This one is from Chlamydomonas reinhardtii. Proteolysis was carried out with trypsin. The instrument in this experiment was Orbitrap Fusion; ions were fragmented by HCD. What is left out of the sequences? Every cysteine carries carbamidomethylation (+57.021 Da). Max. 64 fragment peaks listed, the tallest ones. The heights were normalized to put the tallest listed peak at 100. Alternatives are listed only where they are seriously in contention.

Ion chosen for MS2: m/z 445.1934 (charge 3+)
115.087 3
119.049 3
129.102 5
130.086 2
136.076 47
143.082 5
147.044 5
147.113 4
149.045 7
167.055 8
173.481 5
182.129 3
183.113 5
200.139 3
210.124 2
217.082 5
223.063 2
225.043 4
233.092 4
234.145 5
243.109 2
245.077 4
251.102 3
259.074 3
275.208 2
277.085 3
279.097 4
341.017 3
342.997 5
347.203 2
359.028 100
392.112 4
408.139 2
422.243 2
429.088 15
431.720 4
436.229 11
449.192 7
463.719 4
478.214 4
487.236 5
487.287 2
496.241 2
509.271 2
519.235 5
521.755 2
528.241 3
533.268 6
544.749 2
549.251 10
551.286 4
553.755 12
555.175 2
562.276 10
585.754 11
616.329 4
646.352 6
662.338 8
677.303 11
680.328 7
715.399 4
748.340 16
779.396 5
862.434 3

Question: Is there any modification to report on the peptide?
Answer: Yes, report oxidation on M4 and oxidation on M8.

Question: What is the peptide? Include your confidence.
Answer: YDEM(ox)VEEM(ox)KK [0.99]

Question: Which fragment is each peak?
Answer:
129.102,y1-H2O
130.086,y1-NH3
136.076,imm. Y
147.113,y1
251.102,a2
275.208,y2
279.097,b2
392.112,internal-DEM(ox)
408.139,b3
422.243,y3
431.720,y7-CH4SO++
463.719,y7++
487.287,y4-CH4SO
496.241,y8-CH4SO++
519.235,y8-H2O++
528.241,y8++
551.286,y4
553.755,y9-CH4SO++
555.175,b4
585.754,y9++
616.329,y5-CH4SO
680.328,y5
715.399,y6-CH4SO
779.396,y6
862.434,y7-CH4SO

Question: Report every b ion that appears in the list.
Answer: b2, b3 and b4.